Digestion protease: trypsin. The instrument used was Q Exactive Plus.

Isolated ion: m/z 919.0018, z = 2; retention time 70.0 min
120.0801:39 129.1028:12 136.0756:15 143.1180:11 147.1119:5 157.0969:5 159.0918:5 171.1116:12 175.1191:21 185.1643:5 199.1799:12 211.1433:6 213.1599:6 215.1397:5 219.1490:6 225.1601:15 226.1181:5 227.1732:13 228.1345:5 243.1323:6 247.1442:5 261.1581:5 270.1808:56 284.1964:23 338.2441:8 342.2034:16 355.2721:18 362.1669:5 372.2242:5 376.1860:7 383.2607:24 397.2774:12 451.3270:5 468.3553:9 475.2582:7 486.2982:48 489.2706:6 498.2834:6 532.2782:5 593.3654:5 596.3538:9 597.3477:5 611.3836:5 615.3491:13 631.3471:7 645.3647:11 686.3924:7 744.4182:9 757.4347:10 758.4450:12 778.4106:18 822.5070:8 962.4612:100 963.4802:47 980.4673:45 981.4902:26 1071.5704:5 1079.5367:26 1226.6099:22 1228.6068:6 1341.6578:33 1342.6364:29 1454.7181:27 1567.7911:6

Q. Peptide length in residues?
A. 15 residues.

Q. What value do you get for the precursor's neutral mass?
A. Neutral mass = 2 × (m/z − 1.00728) = 1835.989 Da.

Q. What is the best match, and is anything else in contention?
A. VGILLDFVW[Oxidation]YEPLTR (very likely, 90%)

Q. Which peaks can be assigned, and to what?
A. 120.0801 F immonium, 129.1028 a2+, 136.0756 Y immonium, 143.1180 int(GI-CO), 157.0969 b2+, 159.0918 W immonium, 171.1116 int(GI), 175.1191 y1+, 199.1799 int(IL-CO), 211.1433 int(PL), 215.1397 int(LT), 219.1490 int(FV-CO), 227.1732 int(IL), 247.1442 int(FV), 270.1808 b3+, 284.1964 int(GIL), 342.2034 int(LLD), 355.2721 a4+, 372.2242 y3-NH3+, 376.1860 int(LDF), 383.2607 b4+, 397.2774 int(GILL), 486.2982 y4+, 489.2706 int(LLDF), 593.3654 b6-H2O+, 611.3836 b6+, 615.3491 y5+, 758.4450 b7+, 778.4106 y6+, 962.4612 y7-H2O+, 980.4673 y7+, 1079.5367 y8+, 1226.6099 y9+, 1341.6578 y10+, 1454.7181 y11+, 1567.7911 y12+

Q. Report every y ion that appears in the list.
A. y1, y4, y5, y6, y7, y8, y9, y10, y11 and y12.